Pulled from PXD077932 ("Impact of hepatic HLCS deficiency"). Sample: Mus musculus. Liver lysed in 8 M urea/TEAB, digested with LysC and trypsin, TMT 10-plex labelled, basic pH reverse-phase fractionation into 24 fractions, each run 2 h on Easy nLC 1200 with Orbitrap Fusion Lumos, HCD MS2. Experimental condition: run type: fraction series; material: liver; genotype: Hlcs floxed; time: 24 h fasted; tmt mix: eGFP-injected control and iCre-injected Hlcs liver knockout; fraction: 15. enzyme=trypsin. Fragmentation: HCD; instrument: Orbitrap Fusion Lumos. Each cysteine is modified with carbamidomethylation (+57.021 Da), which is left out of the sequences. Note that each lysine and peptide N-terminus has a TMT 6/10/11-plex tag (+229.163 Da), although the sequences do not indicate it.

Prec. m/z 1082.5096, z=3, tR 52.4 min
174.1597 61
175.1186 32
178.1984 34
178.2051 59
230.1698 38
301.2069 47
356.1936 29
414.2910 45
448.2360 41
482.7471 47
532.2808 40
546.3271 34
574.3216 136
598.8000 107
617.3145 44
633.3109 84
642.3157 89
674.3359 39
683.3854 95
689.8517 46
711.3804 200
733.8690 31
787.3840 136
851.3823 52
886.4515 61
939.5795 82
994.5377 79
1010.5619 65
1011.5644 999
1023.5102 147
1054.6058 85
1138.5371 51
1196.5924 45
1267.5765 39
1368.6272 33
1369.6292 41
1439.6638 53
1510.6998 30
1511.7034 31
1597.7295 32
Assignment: ALCHPSSVDSLSTSAATEDHVSM(ox)GGWAAR, probability 90%
Modifications: oxidation on M23 | Chemical formula: C132[13C]4H214N39[15N]O48S2 | Calculated monoisotopic mass: 3244.5080 Da | Error: -0.3 ppm | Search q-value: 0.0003 | Taxon: Mus musculus | Residues whose order the peaks leave open: P5-S6, S7-D9, L11-V21, S22-M23, G24-A28
Peak identities: {"175.1186": "y1", "230.1698": "intact tag", "301.2069": "b1", "356.1936": "b4++", "414.2910": "b2", "448.2360": "b6++", "482.7471": "b7-H2O++", "532.2808": "b8-H2O++", "546.3271": "a3", "574.3216": "b3", "598.8000": "b9++", "617.3145": "y6", "633.3109": "b10-H2O++", "642.3157": "b10++", "683.3854": "a4", "689.8517": "b11-H2O++", "711.3804": "b4", "787.3840": "y8-CH4SO", "851.3823": "y8", "886.4515": "y9-CH4SO", "1023.5102": "y10-CH4SO", "1138.5371": "y11-CH4SO", "1196.5924": "b9", "1267.5765": "y12-CH4SO", "1368.6272": "y13-CH4SO", "1369.6292": "y13-CH4SO iso1", "1439.6638": "y14-CH4SO", "1510.6998": "y15-CH4SO", "1511.7034": "y15-CH4SO iso1", "1597.7295": "y16-CH4SO"}